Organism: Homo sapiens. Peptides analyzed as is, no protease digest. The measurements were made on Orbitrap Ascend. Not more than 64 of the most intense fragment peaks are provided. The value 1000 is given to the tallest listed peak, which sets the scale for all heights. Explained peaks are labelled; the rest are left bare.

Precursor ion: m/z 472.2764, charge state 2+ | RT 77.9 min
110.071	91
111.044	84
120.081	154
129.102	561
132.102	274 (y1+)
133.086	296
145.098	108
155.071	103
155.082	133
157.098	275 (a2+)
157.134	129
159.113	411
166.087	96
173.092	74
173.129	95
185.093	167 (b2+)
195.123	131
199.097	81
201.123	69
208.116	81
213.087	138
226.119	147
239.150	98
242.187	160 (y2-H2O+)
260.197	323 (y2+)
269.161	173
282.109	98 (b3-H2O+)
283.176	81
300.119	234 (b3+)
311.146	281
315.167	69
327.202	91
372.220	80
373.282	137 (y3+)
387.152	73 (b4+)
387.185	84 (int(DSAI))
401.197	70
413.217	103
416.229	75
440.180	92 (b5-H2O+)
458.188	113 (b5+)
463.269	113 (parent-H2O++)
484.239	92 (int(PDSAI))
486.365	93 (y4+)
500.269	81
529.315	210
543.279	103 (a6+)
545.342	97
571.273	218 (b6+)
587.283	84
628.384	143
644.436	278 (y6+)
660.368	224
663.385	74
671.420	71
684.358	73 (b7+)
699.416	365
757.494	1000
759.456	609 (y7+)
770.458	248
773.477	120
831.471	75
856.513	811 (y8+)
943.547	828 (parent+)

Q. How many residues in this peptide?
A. Length: 9 residues.

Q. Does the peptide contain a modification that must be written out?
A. Negative.

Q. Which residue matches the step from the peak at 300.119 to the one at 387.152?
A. The observed gap, 87.033, agrees with the residue mass of serine (S), 87.032.

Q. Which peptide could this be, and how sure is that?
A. {"SPDSAILKL": "very strong, 99%"}

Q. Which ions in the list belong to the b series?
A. b2, b3, b4, b5, b6 and b7.

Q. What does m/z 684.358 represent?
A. The ion b7+ gives the peak at m/z 684.358; it corresponds to the first 7 residues (SPDSAIL), charge 1+.

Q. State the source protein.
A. Zinc finger protein 827 (ZNF827, Q17R98), residues 207 to 215.